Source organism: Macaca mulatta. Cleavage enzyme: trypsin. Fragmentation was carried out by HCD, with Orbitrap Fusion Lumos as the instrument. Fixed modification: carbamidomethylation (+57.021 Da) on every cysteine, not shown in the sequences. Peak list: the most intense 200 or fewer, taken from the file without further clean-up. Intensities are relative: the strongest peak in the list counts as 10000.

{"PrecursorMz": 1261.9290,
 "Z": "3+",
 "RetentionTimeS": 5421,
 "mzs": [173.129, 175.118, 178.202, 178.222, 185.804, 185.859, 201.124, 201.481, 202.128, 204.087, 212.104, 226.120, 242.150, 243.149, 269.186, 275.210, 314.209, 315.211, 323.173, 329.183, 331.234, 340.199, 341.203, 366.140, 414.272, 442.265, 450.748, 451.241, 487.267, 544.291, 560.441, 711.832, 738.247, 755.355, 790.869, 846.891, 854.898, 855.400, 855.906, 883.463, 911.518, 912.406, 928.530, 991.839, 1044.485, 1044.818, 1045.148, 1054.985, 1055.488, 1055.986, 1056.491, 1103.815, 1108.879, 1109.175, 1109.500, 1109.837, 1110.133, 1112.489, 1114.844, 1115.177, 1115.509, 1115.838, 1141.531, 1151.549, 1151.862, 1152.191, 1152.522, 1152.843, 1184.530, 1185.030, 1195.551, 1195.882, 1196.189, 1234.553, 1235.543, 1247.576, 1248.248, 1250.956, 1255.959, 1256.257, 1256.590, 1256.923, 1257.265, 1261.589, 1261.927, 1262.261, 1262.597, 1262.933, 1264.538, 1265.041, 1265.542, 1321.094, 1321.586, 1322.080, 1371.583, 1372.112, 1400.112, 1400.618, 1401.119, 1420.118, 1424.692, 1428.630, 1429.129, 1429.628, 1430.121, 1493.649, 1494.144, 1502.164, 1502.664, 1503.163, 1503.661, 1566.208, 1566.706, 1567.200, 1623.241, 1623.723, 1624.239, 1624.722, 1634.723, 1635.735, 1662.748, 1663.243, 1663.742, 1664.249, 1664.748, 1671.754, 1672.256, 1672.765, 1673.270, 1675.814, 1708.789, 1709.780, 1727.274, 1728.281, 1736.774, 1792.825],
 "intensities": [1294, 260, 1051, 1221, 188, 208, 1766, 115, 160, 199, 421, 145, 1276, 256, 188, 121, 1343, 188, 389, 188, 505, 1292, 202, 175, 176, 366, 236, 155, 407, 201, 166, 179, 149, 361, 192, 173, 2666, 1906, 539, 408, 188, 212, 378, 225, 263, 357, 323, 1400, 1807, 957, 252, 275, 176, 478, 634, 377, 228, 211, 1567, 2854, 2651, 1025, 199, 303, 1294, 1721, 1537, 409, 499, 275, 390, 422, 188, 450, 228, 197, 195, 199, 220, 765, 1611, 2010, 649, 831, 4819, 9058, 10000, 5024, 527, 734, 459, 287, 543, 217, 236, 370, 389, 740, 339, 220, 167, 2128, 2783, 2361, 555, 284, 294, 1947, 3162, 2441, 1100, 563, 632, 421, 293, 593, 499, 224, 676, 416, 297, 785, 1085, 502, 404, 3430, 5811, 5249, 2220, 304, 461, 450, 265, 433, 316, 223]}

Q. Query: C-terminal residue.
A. Arginine, symbol R.

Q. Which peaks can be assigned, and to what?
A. 175.12 = y1 +R; 450.75 = y7²⁺; 711.83 = y12²⁺; 755.36 = y13²⁺ +S; 790.87 = y14²⁺ +A; 1708.79 = y15 +Q; 854.90 = y15²⁺; 912.41 = y16²⁺ +D; 1054.99 = y18²⁺ +VW; 1112.49 = y19²⁺ +D; 1184.53 = y21²⁺ +SG; 1264.54 = y22²⁺ +C; 1321.09 = y23²⁺ +I; 1371.58 = y24²⁺ +T; 1400.11 = y25²⁺ +G; 1428.63 = y26²⁺ +G; 1502.16 = y27²⁺ +F; 1566.21 = y28²⁺ +K; 1623.24 = y29²⁺ +N; 1671.75 = y30²⁺ +P; 201.12 = b2 +SL; 314.21 = b3 +L; 442.27 = b4 +Q; 928.53 = b8; 1675.81 = b16; 883.46 = y7-NH3; 1420.12 = y26-NH3²⁺; 1493.65 = y27-NH3²⁺; 1662.75 = y30-H2O²⁺; 1663.24 = y30-NH3²⁺; 1727.27 = y31-NH3²⁺; 911.52 = b8-NH3; 173.13 = a2; 414.27 = a4; 1256.26 = parent-NH3³⁺; 1261.93 = parent³⁺; 212.10 = internal PN; 226.12 = internal QP; 242.15 = internal LQ; 329.18 = internal GGTI; 340.20 = internal PNK; 487.27 = internal PNKF; 544.29 = internal PNKFG; 202.13 = b2 M+1; 315.21 = b3 M+1; 341.20 = internal PNK M+1; 855.40 = y15²⁺ M+1; 855.91 = y15²⁺ M+2; 1055.49 = y18²⁺ M+1; 1055.99 = y18²⁺ M+2; 1056.49 = y18²⁺ M+3; 1185.03 = y21²⁺ M+1; 1256.59 = parent-NH3³⁺ M+1; 1256.92 = parent-NH3³⁺ M+2; 1257.27 = parent-NH3³⁺ M+3; 1262.26 = parent³⁺ M+1; 1262.60 = parent³⁺ M+2; 1262.93 = parent³⁺ M+3; 1265.04 = y22²⁺ M+1; 1265.54 = y22²⁺ M+2; 1321.59 = y23²⁺ M+1; 1322.08 = y23²⁺ M+2; 1400.62 = y25²⁺ M+1; 1401.12 = y25²⁺ M+2; 1429.13 = y26²⁺ M+1; 1429.63 = y26²⁺ M+2; 1430.12 = y26²⁺ M+3; 1494.14 = y27-NH3²⁺ M+1; 1502.66 = y27²⁺ M+1; 1503.16 = y27²⁺ M+2; 1503.66 = y27²⁺ M+3; 1566.71 = y28²⁺ M+1; 1567.20 = y28²⁺ M+2; 1663.74 = y30-NH3²⁺ M+1; 1664.25 = y30-NH3²⁺ M+2; 1664.75 = y30-NH3²⁺ M+3; 1672.26 = y30²⁺ M+1; 1672.77 = y30²⁺ M+2; 1673.27 = y30²⁺ M+3; 1709.78 = y15 M+1

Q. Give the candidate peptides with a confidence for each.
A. SLLQPNKFGGTICSGDVWDQASCSSSTPCIRQAR
How sure: 0.99